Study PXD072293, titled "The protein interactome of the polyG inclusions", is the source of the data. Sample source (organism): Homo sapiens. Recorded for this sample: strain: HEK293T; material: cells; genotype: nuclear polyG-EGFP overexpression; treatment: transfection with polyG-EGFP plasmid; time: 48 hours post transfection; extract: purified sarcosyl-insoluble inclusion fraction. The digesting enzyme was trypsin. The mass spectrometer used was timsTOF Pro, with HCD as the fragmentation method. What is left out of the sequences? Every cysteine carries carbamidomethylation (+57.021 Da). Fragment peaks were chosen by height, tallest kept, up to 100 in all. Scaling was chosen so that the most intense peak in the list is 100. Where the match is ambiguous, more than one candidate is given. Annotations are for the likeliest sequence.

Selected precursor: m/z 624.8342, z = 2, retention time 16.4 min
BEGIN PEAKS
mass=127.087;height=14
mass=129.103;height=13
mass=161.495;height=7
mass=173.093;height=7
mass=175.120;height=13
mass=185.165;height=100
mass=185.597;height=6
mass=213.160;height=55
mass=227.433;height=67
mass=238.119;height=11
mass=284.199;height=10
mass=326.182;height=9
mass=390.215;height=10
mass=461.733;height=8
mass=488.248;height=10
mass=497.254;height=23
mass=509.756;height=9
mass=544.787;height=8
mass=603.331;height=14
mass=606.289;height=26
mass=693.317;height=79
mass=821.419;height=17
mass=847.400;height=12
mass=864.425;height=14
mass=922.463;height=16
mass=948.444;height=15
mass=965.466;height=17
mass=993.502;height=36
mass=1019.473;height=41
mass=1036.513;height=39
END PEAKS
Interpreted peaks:
- a2, 185.165
- y6, 693.317
- b2, 213.160
- y9-NH3, 1019.473
- y9, 1036.513
- y5, 606.289
- y8, 965.466
- y8-NH3, 948.444
- y7, 864.425
- y1, 175.120
- y7-NH3, 847.400
- b3, 284.199
- y3, 390.215
- y9-H2O²⁺, 509.756
- AT internal, 173.093
Interpretation: VIATK[+43.0058]SSEQSR, probability 90%
PTMs: carbamylation on K5 | Mass error: +5.5 ppm | Intensity explained: 63% | Bonds covered: 7 of 10 | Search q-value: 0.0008 | Protein match: Bromodomain adjacent to zinc finger domain protein 1A (BAZ1A, Q9NRL2)